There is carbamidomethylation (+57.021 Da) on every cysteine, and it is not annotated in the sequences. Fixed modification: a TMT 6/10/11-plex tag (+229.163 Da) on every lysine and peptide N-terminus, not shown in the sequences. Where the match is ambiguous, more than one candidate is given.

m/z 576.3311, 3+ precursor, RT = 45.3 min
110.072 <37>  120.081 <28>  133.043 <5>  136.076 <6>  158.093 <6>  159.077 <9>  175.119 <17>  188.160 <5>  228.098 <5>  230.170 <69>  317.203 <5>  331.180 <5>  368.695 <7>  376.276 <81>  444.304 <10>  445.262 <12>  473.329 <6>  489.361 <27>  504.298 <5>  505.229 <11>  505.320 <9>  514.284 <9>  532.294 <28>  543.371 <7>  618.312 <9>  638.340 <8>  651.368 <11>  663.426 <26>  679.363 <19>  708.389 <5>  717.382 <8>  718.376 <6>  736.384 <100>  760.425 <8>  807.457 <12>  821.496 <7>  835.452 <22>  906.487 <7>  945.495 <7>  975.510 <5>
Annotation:
- 376.276: y1
- 489.361: y2
- 663.426: y4
- 821.496: y6
- 317.203: b1
- 445.262: b2
- 532.294: b3
- 679.363: b4
- 736.384: b5
- 835.452: b6
- 906.487: b7
- 514.284: b3-H2O
- 718.376: b5-H2O
- 975.510: b8-H2O
- 504.298: a3
- 651.368: a4
- 708.389: a5
- 807.457: a6
- 159.077: internal AS
- 120.081: imm. F
- 230.170: whole tag
Candidate: SQSFGVASASSIK
Est. probability: 99%
PTMs: only the fixed ones; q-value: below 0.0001; Taxon: Mus musculus; Measured neutral mass: 1725.971 Da

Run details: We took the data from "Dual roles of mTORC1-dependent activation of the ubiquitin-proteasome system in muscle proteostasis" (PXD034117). Origin (species): Mus musculus. The protease used was trypsin. Spectrometer: Q Exactive HF.